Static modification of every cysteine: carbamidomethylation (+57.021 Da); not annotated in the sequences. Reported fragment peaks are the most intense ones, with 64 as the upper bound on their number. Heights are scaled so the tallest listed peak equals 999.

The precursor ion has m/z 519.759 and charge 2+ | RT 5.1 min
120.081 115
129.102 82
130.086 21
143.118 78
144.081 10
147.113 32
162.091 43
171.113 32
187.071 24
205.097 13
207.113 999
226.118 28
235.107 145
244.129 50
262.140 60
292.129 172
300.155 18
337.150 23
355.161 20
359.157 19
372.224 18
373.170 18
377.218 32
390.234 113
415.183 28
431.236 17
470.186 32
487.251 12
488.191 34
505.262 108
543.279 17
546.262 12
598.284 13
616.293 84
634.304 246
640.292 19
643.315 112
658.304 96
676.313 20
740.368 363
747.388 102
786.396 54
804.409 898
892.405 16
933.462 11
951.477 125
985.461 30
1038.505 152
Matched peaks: 147.113: y1, 262.140: y2, 390.234: y3, 505.262: y4, 634.304: y5, 747.388: y6, 804.409: y7, 951.477: y8, 235.107: b2, 292.129: b3, 892.405: b8, 129.102: y1-H2O, 130.086: y1-NH3, 244.129: y2-H2O, 372.224: y3-H2O, 487.251: y4-H2O, 616.293: y5-H2O, 786.396: y7-H2O, 933.462: y8-H2O, 207.113: a2, 1038.505: precursor, 143.118: int. GI-CO, 171.113: int. GI, 205.097: int. FG, 300.155: int. GIE, 355.161: int. EDK-H2O, 359.157: int. DKD, 373.170: int. EDK, 415.183: int. GIED, 120.081: imm(F)
Proposed peptide: SFGIEDKDK
Confidence: 99%
Other contenders: none close
Modified residues: none | Molecular formula: C45H71N11O17 | Monoisotopic mass: 1037.5029 Da | Order not shown by the fragments: none

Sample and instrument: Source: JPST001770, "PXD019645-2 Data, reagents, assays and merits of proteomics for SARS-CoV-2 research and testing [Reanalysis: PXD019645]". Enzyme used for proteolysis: trypsin. Instrument for these spectra: Orbitrap Fusion Lumos.